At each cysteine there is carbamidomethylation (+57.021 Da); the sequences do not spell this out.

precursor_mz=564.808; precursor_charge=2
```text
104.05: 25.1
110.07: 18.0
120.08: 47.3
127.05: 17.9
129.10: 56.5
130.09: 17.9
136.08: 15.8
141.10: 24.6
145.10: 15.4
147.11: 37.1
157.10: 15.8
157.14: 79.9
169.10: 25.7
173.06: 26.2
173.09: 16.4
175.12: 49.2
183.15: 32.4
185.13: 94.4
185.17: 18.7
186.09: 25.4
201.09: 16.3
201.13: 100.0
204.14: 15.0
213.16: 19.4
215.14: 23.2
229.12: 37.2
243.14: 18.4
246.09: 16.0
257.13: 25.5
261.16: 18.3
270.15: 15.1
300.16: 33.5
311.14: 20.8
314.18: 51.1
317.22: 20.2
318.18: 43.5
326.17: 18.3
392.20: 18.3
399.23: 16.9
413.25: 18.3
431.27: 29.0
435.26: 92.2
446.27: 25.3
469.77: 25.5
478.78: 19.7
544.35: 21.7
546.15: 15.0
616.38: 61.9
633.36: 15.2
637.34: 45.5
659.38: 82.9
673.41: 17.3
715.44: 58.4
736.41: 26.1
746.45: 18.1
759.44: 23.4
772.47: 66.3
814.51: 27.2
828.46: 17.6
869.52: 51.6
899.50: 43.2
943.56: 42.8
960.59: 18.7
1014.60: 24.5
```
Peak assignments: 147.11 is y1 +K | 261.16 is y2 +N | 318.18 is y3 +G | 431.27 is y4 +L | 544.35 is y5 +L | 659.38 is y6 +D | 772.47 is y7 +I | 869.52 is y8 +P | 435.26 is y8(2+) | 478.78 is y9(2+) +S | 173.06 is b2 +GD | 129.10 is y1-18 | 130.09 is y1-17 | 469.77 is y9-18(2+) | 326.17 is int. PID | 399.23 is int. DLLG
Call: GDSPIDLLGNK, very high, 99%
Mods: none
Chemical formula: C48H81N13O18
Matched intensity: 30%
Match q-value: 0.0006
Order not fixed by the main ion series: G1-D2

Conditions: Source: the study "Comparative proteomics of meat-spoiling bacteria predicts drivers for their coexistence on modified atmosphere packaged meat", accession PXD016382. Conditions of this sample: material: bacterial cells; medium: meat simulation medium; time: exponential growth phase. Enzymatic digestion was performed using trypsin. Instrument: Q Exactive HF-X; fragmentation: HCD.